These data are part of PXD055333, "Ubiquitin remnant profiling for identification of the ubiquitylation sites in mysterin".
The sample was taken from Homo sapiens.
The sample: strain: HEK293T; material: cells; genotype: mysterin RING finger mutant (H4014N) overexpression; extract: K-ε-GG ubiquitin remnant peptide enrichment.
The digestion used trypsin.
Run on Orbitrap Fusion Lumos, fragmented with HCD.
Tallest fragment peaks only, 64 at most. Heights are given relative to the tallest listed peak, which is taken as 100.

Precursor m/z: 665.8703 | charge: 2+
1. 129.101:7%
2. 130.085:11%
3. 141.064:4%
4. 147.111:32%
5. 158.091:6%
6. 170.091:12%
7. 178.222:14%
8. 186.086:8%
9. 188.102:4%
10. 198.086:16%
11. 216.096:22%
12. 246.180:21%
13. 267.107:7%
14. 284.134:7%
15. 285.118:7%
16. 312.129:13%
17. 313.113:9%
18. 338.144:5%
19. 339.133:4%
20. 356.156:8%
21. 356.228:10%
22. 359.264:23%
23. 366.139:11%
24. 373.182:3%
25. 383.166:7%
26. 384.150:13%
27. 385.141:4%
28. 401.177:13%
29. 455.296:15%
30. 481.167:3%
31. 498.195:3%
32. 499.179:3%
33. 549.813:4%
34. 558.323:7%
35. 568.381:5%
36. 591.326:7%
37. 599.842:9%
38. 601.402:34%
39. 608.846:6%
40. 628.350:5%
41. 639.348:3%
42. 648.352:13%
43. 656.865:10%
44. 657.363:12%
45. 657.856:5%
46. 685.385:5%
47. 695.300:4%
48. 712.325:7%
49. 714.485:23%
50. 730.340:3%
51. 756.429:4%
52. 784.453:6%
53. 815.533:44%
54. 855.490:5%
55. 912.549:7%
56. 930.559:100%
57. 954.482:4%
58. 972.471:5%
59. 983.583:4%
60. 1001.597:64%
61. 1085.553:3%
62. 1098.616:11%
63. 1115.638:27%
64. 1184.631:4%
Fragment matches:
  147.111 y1
  246.180 y2
  359.264 y3
  601.402 y4
  714.485 y5
  815.533 y6
  930.559 y7
  1001.597 y8
  1115.638 y9
  558.323 y9(2+)
  608.846 y10(2+)
  216.096 b3
  401.177 b5
  730.340 b8
  972.471 b9
  1085.553 b10
  1184.631 b11
  129.101 y1-18
  130.085 y1-17
  912.549 y7-18
  983.583 y8-18
  1098.616 y9-17
  549.813 y9-17(2+)
  599.842 y10-18(2+)
  628.350 y11-18(2+)
  198.086 b3-18
  312.129 b4-18
  313.113 b4-17
  383.166 b5-18
  384.150 b5-17
  498.195 b6-18
  499.179 b6-17
  712.325 b8-18
  188.102 a3
  373.182 a5
  656.865 parent-18(2+)
  158.091 NA-28 internal
  186.086 NA internal
  356.228 IK[GG] internal
  455.296 K[GG]LV internal
  568.381 IK[GG]LV internal
  657.363 parent-18(2+) 13C
Proposed peptide: GGTNADTIK[GG]LVK (very strong, 99%)
Modified residues: a diglycine remnant of ubiquitin on K9 | Calculated monoisotopic mass: 1329.7252 Da | Precursor error: +0.6 ppm | Cleavages seen: 10 of 11 | Source protein: E3 ubiquitin-protein ligase RNF213 (RNF213, Q63HN8) | Order not fixed by the main ion series: none